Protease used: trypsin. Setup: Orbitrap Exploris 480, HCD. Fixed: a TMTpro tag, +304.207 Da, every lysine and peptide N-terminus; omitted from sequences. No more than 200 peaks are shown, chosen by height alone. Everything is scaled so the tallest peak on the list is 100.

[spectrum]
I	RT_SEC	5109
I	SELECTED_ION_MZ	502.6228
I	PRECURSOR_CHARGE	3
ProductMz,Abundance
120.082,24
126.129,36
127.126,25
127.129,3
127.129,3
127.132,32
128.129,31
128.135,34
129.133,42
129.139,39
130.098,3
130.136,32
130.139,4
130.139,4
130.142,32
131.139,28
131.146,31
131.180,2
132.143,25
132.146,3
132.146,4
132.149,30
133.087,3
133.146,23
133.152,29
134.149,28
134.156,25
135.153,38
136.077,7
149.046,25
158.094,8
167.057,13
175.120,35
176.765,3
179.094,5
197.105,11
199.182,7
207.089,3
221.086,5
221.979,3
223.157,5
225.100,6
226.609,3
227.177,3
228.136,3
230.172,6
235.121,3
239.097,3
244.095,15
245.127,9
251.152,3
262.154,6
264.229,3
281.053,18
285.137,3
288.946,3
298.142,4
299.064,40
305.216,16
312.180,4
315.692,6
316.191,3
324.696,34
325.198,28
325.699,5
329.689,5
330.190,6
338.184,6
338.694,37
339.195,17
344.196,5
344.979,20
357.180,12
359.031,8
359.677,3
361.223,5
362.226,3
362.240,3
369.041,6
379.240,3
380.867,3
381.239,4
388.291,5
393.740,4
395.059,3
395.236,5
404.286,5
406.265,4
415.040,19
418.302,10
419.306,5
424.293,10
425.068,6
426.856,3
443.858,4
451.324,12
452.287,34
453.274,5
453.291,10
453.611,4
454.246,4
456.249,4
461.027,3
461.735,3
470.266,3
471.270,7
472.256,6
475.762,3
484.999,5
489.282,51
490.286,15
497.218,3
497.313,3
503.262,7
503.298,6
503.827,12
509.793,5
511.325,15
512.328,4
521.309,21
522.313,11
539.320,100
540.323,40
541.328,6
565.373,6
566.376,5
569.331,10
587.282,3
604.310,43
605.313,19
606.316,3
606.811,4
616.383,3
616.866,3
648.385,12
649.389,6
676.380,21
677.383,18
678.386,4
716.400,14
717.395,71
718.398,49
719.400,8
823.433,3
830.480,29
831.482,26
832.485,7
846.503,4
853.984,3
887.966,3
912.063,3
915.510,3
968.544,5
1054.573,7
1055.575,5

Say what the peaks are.
175.120 y1 +R, 262.154 y2 +S, 361.223 y3 +V, 489.282 y4 +Q, 604.310 y5 +D, 717.395 y6 +L, 830.480 y7 +L, 1054.573 y9 +SH, 452.287 b1 +F, 539.320 b2 +S, 676.380 b3 +H, 338.694 b3^2+, 395.236 b4^2+ +L, 158.094 y1-17, 245.127 y2-17, 344.196 y3-17, 471.270 y4-18, 472.256 y4-17, 587.282 y5-17, 475.762 y8-17^2+, 521.309 b2-18, 329.689 b3-18^2+, 424.293 a1, 511.325 a2, 648.385 a3, 197.105 int. SH-28, 199.182 int. LL-28, 207.089 int. SH-18, 223.157 int. HL-28, 225.100 int. SH, 227.177 int. LL, 228.136 int. QV, 244.095 int. DQ, 251.152 int. HL, 338.184 int. SHL, 357.180 int. LDQ, 456.249 int. LDQV, 470.266 int. LLDQ, 120.082 immonium F, 305.216 whole tag, 126.129 tag reporter, 127.126 tag reporter, 127.129 tag reporter, 127.129 tag reporter, 127.132 tag reporter, 128.129 tag reporter, 128.135 tag reporter, 129.133 tag reporter, 129.139 tag reporter, 130.136 tag reporter, 130.139 tag reporter, 130.139 tag reporter, 130.142 tag reporter, 131.139 tag reporter, 131.146 tag reporter, 132.143 tag reporter, 132.146 tag reporter, 132.146 tag reporter, 132.149 tag reporter, 133.146 tag reporter, 133.152 tag reporter, 134.149 tag reporter, 134.156 tag reporter, 135.153 tag reporter, 339.195 b3^2+ 13C, 453.291 b1 13C, 490.286 y4 13C, 512.328 a2 13C, 522.313 b2-18 13C, 540.323 b2 13C, 541.328 b2 13C2, 605.313 y5 13C, 606.316 y5 13C2, 649.389 a3 13C, 677.383 b3 13C, 678.386 b3 13C2, 718.398 y6 13C, 719.400 y6 13C2, 831.482 y7 13C, 832.485 y7 13C2, 1055.575 y9 13C

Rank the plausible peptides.
1. FSHLLDQVSR (0.99)

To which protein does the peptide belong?
Mitochondrial tRNA methylthiotransferase CDK5RAP1 (Cdk5rap1, Q8BTW8), residues 339 to 348.

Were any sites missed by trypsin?
Count: 0.

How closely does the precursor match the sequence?
The calculated m/z equals 502.6180; accordingly, the error equals +9.5 ppm.

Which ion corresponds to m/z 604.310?
Ion y5 is the peak at m/z 604.310: the last 5 residues (DQVSR), charge 1+.